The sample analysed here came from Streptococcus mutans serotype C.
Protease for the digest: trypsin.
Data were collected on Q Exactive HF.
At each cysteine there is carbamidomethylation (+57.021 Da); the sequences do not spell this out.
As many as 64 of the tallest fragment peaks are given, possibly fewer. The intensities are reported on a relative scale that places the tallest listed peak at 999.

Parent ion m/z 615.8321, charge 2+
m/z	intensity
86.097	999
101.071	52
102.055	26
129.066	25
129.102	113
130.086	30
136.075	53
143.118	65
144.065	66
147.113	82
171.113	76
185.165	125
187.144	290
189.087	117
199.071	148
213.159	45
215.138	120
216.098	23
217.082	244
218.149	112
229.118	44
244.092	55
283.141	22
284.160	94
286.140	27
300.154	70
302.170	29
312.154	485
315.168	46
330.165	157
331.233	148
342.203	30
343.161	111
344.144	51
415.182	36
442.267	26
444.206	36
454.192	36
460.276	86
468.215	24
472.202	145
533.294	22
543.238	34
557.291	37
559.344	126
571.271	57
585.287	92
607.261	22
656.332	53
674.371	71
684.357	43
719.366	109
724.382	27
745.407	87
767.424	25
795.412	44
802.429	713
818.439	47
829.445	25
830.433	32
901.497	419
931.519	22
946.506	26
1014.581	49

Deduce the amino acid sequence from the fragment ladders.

The neutral mass is 1229.650 Da for the 2+ precursor at m/z 615.8321.

Reading the y ions from the C-terminus, with water plus a proton (19.018) as the start:
y1 147.113: +128.095 = K
y2 218.149: +71.036 = A
y3 331.233: +113.084 = L/I
y4 460.276: +129.043 = E
y5 559.344: +99.068 = V
y6 674.371: +115.027 = D
y7 745.407: +71.036 = A
y8 802.429: +57.022 = G
y9 901.497: +99.068 = V
y10 1014.581: +113.084 = L/I
What is left from the last y ion to MH+: 216.08 = a gap (could be D + T, or E + S, in either order)

b series (read from the N-terminus; start 1.007, a proton):
b2 217.082: +216.075 = a gap (could be D + T, or E + S, in either order)
b3 330.165: +113.083 = L/I
b? 557.291: +227.126 = a gap (could be A + R, or L/I + N, or Q + V, in either order)

So far the sequence reads [216.075]LVGADVELAK, with masses in place of the unread parts. I and L are not distinguished.

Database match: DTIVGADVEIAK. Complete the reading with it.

216.075 Da is DT, whose residues add up to 216.075.
Peptide mass: 1229.650 Da (calculated).

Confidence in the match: confident
Assignments: L/I immonium 86.097, y8 802.429, b3-H2O 312.154, y9 901.497, internal TI-CO 187.144, b2 217.082, b3 330.165, b2-H2O 199.071, y3 331.233, y5 559.344, internal IV-CO 185.165, internal TI 215.138, a2 189.087, y1-H2O 129.102, y2 218.149, internal VGAD 343.161, y7 745.407, y4 460.276, y1 147.113, y6 674.371, internal GAD 244.092, internal GA-CO 101.071, internal DVE 344.144, y10 1014.581, internal IV 213.159, internal VE 229.118, b6 557.291, internal ADVE 415.182, internal VEI 342.203, y1-NH3 130.086, a3 302.170, internal ADV 286.140, E immonium 102.055, y4-H2O 442.267, internal GA 129.066